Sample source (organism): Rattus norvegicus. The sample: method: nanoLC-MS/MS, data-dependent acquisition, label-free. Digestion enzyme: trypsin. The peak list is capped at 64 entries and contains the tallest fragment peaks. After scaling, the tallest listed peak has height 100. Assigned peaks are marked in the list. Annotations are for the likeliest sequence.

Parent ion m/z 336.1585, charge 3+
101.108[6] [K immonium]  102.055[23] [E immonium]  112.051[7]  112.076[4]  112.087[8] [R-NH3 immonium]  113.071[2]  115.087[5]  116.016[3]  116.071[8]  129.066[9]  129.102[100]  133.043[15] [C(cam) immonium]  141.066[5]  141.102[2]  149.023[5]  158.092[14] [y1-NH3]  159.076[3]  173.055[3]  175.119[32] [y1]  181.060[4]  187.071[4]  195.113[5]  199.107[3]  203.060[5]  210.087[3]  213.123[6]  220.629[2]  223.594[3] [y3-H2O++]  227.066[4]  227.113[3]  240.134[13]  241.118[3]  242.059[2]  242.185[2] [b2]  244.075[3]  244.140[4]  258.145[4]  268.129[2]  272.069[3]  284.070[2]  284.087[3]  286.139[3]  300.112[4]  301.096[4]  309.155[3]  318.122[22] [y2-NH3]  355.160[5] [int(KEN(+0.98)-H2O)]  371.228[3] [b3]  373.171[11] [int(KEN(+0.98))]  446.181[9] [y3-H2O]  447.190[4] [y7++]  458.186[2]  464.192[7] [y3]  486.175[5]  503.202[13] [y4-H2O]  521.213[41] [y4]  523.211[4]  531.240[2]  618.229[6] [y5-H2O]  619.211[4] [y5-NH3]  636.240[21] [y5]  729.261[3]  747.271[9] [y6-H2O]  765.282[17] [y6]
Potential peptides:
#1 IKEN(+0.98)GEC(+57.02)R: 0.99
Calculated mass: 1005.4549 Da | Precursor mass error: -1.3 ppm | Share of listed intensity explained: 51% | Measured neutral mass: 1005.454 Da | Residues the ladder does not order: E6-C7